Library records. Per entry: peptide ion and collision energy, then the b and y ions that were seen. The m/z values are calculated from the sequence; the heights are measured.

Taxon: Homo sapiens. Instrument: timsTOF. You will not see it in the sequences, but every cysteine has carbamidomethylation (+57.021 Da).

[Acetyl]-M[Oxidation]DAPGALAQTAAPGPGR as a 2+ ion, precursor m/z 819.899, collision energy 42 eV
| 305.0802 | 495 | (b2)
| 376.1173 | 630 | (b3)
| 483.2674 | 336 | (y5)
| 530.1915 | 588 | (b5)
| 554.3045 | 999 | (y6)
| 601.2286 | 361 | (b6)
| 625.3416 | 663 | (y7)
| 714.3127 | 369 | (b7)
| 726.3893 | 260 | (y8)
| 854.4479 | 512 | (y9)
| 913.4084 | 579 | (b9)
| 925.4850 | 479 | (y10)
| 1038.5691 | 470 | (y11)
| 1166.6277 | 277 | (y13)
| 1263.6804 | 470 | (y14)

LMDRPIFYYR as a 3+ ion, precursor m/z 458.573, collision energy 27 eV
| 258.6336 | 655 | (b4 2+)
| 338.1823 | 384 | (y2)
| 501.2456 | 328 | (y3)
| 507.7796 | 512 | (y7 2+)
| 516.2599 | 240 | (b4)
| 565.2931 | 496 | (y8 2+)
| 630.8134 | 999 | (y9 2+)
| 648.3140 | 376 | (y4)
| 726.3967 | 360 | (b6)
| 761.3981 | 232 | (y5)
| 858.4509 | 380 | (y6)

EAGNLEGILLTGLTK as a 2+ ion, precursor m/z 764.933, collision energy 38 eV
| 372.1514 | 488 | (b4)
| 418.2660 | 284 | (y4)
| 485.2354 | 462 | (b5)
| 519.3137 | 240 | (y5)
| 614.2780 | 244 | (b6)
| 632.3978 | 493 | (y6)
| 671.2995 | 249 | (b7)
| 745.4818 | 502 | (y7)
| 784.3835 | 444 | (b8)
| 858.5659 | 324 | (y8)
| 897.4677 | 195 | (b9)
| 915.5873 | 999 | (y9)
| 1044.6299 | 351 | (y10)
| 1157.7140 | 266 | (y11)
| 1328.7784 | 231 | (y13)

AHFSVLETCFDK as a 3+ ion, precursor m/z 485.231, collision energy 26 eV
| 209.1033 | 424 | (b2)
| 262.1397 | 266 | (y2)
| 356.1717 | 615 | (b3)
| 400.1682 | 309 | (y6 2+)
| 409.2082 | 226 | (y3)
| 443.2037 | 274 | (b4)
| 542.2722 | 563 | (b5)
| 569.2388 | 797 | (y4)
| 655.3562 | 539 | (b6)
| 670.2865 | 999 | (y5)
| 784.3988 | 182 | (b7)
| 799.3291 | 408 | (y6)
| 885.4465 | 353 | (b8)
| 912.4131 | 198 | (y7)
| 1045.4772 | 151 | (b9)